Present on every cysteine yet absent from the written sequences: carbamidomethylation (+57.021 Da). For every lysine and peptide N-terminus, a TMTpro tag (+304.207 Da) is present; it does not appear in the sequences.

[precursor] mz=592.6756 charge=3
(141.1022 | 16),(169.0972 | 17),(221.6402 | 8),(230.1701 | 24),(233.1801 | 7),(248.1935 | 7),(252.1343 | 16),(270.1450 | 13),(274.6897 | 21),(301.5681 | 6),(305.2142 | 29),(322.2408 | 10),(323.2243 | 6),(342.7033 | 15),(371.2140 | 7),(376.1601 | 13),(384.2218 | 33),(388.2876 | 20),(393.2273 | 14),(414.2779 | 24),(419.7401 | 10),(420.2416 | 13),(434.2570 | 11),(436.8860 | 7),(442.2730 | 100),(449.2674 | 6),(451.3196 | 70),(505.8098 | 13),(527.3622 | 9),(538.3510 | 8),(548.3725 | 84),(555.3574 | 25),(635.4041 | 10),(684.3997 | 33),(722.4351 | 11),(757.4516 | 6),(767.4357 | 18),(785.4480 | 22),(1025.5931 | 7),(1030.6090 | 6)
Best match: HIETPATSSPK (99%)
Calculated mass: 1775.0074 Da
From protein: Inka box actin regulator 2 (Inka2, A0A8I6APB9)
Fragment annotation: y1 at 451.3196, y2 at 548.3725, y2^2+ at 274.6897, y3 at 635.4041, y4 at 722.4351, b1 at 442.2730, b1^2+ at 221.6402, b2 at 555.3574, b3 at 684.3997, b3^2+ at 342.7033, b4 at 785.4480, b4^2+ at 393.2273, b4-18 at 767.4357, b4-18^2+ at 384.2218, a1 at 414.2779, a2 at 527.3622, a4 at 757.4516, internal PA-28 at 141.1022, internal PA at 169.0972, internal TPA-18 at 252.1343, internal TPA at 270.1450, whole tag at 305.2142

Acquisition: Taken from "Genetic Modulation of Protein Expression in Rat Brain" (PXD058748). The sample comes from Rattus norvegicus. Sample details: material: whole brain. Protein cleavage by trypsin. MS instrument: Orbitrap Fusion | fragmentation: HCD.